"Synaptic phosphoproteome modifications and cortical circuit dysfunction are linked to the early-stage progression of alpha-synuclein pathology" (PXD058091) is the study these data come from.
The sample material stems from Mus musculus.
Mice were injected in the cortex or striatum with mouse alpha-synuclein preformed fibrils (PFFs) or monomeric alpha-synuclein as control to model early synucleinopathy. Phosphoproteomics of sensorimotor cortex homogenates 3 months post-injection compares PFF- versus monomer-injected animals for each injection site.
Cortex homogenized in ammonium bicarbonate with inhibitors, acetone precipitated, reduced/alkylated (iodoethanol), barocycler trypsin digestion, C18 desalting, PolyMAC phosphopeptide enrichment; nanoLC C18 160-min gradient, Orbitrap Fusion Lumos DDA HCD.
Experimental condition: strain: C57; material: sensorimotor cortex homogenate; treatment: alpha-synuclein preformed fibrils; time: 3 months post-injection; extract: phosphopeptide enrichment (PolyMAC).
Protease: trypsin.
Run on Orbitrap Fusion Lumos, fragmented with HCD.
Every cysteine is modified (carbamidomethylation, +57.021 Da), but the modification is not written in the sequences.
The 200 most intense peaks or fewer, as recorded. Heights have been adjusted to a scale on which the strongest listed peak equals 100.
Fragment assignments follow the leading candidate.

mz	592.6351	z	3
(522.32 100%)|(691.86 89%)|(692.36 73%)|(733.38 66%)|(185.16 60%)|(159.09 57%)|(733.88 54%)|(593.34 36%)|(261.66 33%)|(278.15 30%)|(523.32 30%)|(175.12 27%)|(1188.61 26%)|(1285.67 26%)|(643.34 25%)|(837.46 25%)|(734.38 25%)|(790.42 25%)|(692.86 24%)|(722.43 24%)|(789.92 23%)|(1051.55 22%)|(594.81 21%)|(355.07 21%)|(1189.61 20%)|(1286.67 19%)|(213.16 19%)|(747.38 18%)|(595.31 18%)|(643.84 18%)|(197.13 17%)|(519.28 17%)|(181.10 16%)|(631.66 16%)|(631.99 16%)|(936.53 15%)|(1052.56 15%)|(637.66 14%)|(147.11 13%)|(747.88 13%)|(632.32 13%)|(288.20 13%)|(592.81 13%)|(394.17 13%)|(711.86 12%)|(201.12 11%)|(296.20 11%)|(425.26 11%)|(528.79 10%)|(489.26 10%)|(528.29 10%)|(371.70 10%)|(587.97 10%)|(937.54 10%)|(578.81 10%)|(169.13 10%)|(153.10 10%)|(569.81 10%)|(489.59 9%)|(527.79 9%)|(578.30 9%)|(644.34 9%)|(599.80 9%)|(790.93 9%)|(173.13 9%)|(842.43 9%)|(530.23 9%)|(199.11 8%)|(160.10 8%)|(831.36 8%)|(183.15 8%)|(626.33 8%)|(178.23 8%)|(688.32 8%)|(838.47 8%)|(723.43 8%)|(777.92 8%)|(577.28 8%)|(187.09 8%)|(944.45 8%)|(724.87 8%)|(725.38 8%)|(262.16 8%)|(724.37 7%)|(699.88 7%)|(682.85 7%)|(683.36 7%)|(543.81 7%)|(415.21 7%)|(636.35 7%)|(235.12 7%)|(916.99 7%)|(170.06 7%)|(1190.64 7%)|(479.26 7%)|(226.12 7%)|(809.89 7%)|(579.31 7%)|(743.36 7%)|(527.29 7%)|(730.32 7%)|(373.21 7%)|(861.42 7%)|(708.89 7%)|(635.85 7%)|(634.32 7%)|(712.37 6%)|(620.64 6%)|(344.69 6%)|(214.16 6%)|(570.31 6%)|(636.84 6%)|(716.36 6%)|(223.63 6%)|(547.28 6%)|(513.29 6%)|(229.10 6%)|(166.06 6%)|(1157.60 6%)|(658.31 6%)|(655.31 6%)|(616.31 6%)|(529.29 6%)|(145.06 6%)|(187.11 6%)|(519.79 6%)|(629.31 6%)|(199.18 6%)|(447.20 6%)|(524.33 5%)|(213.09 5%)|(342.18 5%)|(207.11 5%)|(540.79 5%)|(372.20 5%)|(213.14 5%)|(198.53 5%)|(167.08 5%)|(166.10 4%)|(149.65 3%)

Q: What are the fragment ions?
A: 175.12 y1; 288.20 y2; 425.26 y3; 213.14 y3^2; 522.32 y4; 261.66 y4^2; 722.43 y6; 837.46 y7; 936.53 y8; 1051.55 y9; 1188.61 y10; 594.81 y10^2; 1285.67 y11; 643.34 y11^2; 691.86 y12^2; 213.16 b2; 394.17 b3; 682.85 y12-H2O^2; 733.38 y13-H3PO4^2; 789.92 y14-H3PO4^2; 296.20 b3-H3PO4; 371.70 b7-H3PO4^2; 578.81 b11-H3PO4^2; 185.16 a2; 173.13 int SL-CO; 201.12 int SL; 235.12 int PH; 447.20 int PPHD; 262.16 y4^2 13C; 372.20 b7-H3PO4^2 13C; 523.32 y4 13C; 595.31 y10^2 13C; 643.84 y11^2 13C; 644.34 y11^2 13C2; 683.36 y12-H2O^2 13C; 692.36 y12^2 13C; 692.86 y12^2 13C2; 733.88 y13-H3PO4^2 13C; 734.38 y13-H3PO4^2 13C2; 790.42 y14-H3PO4^2 13C; 790.93 y14-H3PO4^2 13C2; 838.47 y7 13C; 937.54 y8 13C; 1052.56 y9 13C; 1189.61 y10 13C; 1286.67 y11 13C

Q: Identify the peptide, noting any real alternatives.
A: VLT[Phospho]PPHDVDSLPHLR
Probability: 99%